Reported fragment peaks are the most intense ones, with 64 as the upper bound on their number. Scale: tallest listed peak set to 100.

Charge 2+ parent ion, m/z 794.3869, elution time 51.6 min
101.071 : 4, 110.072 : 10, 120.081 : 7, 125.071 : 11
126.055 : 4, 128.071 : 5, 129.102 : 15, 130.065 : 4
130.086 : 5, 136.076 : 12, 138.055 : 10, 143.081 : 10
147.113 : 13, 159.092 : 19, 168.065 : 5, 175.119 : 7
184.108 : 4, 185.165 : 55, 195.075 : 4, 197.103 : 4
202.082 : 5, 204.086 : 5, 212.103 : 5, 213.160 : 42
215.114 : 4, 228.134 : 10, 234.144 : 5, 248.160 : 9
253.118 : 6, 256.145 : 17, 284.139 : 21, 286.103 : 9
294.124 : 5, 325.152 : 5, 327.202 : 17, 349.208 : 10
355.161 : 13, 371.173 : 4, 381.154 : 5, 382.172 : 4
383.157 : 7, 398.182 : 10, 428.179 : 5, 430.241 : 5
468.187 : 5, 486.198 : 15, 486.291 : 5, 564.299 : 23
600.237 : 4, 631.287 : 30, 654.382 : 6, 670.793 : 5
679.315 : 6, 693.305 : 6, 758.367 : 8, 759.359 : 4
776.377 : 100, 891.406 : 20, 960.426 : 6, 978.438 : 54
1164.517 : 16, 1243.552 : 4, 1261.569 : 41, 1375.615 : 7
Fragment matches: 147.113 (y1) | 248.160 (y2) | 349.208 (y3) | 564.299 (y5) | 776.377 (y7) | 891.406 (y8) | 978.438 (y9) | 1164.517 (y10) | 1261.569 (y11) | 631.287 (y11(2+)) | 1375.615 (y12) | 213.160 (b2) | 327.202 (b3) | 129.102 (y1-18) | 130.086 (y1-17) | 758.367 (y7-18) | 759.359 (y7-17) | 960.426 (y9-18) | 1243.552 (y11-18) | 185.165 (a2) | 184.108 (internal NP-28) | 212.103 (internal NP) | 228.134 (internal IN) | 256.145 (internal PW-28) | 284.139 (internal PW) | 371.173 (internal PWS) | 398.182 (internal NPW) | 428.179 (internal PDSQ) | 486.198 (internal PWSD) | 101.071 (immonium Q) | 159.092 (immonium W)
First choice: VINPWSDPDSQTTK (confidence 99%)
PTMs: none; Calculated mass: 1586.7577 Da; Share of listed intensity explained: 74%; Measured neutral mass: 1586.759 Da

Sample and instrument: The sample was prepared from Drosophila melanogaster. The protease here was trypsin. Mass spectrometer: Q Exactive. Fragmentation method: HCD.